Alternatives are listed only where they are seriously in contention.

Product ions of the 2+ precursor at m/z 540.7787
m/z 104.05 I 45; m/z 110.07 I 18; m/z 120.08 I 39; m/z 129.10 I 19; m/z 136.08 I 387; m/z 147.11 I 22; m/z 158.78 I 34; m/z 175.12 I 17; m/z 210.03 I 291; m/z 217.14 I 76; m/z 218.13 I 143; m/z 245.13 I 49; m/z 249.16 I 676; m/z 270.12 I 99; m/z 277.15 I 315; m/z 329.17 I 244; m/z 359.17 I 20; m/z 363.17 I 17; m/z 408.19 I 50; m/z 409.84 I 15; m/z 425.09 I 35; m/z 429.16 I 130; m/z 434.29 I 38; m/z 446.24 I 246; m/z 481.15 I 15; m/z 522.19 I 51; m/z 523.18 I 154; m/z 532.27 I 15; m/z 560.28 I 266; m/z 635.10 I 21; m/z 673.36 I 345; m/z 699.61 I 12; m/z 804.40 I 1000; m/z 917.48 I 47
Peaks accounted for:
- 175.12: y1 +R
- 446.24: y4 +PSS
- 560.28: y5 +N
- 673.36: y6 +L
- 804.40: y7 +M
- 917.48: y8 +I
- 277.15: b2 +YI
- 408.19: b3 +M
- 249.16: a2
- 217.14: int(IM-CO)
- 245.13: int(IM)
- 359.17: int(MLN)
- 104.05: M immonium
- 136.08: Y immonium
Sequence: YIMLNPSSR [confident]
Chemical formula: C47H77N13O14S
Error: -0.5 ppm
Matched intensity: 71%
Bond coverage: 6 of 8
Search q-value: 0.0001
Neutral mass: 1079.543 Da
Residues the ladder does not order: P6-S8

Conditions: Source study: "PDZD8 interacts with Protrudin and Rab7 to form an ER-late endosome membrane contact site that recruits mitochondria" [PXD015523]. Sample: Homo sapiens. Conditions of this sample: strain: HCT116; material: cells; treatment: DSP crosslinking; extract: immunoprecipitation, on-bead tryptic digest. Protease for the digest: trypsin. Data were collected on Q Exactive Plus. Where isotope peaks gave a fragment's charge, it was converted to its singly charged m/z.